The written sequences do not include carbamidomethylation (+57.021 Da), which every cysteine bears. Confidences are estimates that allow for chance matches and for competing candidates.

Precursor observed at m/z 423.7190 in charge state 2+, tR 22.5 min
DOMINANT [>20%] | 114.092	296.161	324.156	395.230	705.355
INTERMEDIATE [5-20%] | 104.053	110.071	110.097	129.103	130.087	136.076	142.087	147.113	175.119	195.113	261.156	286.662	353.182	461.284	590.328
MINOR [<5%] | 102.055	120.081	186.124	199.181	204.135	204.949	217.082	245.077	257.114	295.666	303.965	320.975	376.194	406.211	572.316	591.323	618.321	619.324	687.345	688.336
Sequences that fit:
- [Acetyl]-VDEGTKR: 0.98
Modified residues: acetylation on the N-terminus | Formula: C34H59N11O14 | Monoisotopic mass: 845.4243 Da | Error: -1.0 ppm | Explained intensity: 35% | Backbone bonds with an ion: 4 of 6 | From protein: Ubiquitin-fold modifier-conjugating enzyme 1 (A0A8R2M5Z3) | Position in protein: 2-8 | Order not fixed by the main ion series: G4-K6
Peak labels:
- y1+, 175.119
- y4+, 461.284
- y5+, 590.328
- y5++, 295.666
- y6+, 705.355
- y6++, 353.182
- b1+, 142.087
- b2+, 257.114
- y5-H2O+, 572.316
- y5-H2O++, 286.662
- y6-H2O+, 687.345
- a1+, 114.092
- imm E, 102.055

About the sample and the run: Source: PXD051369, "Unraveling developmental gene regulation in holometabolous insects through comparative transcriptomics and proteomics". Sample from Bombyx mori. Cleaved with trypsin. Instrument: Orbitrap Exploris 480; fragmentation: HCD.